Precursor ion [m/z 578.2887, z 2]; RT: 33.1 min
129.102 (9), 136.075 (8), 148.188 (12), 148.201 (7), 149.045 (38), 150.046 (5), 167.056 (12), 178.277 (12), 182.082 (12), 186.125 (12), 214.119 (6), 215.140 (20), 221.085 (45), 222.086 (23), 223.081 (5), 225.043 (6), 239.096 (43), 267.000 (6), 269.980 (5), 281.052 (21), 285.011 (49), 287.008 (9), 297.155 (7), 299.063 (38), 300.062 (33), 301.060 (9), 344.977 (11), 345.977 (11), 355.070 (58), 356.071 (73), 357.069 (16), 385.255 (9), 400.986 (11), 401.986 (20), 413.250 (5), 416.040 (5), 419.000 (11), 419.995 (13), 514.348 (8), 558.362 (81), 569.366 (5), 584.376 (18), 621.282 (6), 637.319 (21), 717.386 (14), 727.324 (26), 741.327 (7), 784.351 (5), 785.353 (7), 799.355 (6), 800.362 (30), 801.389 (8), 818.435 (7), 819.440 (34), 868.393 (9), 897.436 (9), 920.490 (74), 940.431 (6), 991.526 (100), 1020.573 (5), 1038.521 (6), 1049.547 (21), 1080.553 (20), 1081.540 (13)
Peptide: EIIGKC(cam)TTAY
Estimated confidence: almost certain, 99%
PTMs: carbamidomethylation on C6
Backbone bonds with an ion: 7 of 9
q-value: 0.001
Source protein: Methionine synthase (MTR, Q99707)
Position in protein: 272-281
Protein's organism: Homo sapiens
Precursor neutral mass: 1154.563 Da
Residues whose order the peaks leave open: E1-I2, C6-T7
Peak identities: {"991.526": "c9", "558.362": "c5", "920.490": "c8", "819.440": "c7", "800.362": "y7", "727.324": "z6", "215.140": "a2", "717.386": "c6-H", "182.082": "y1", "897.436": "z8", "136.075": "imm Y", "785.353": "z7+H", "818.435": "c7-H", "784.351": "z7"}

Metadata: organism=Homo sapiens. Undigested sample; no protease applied. Acquisition details: instrument Orbitrap Fusion Lumos, fragmentation EThcD.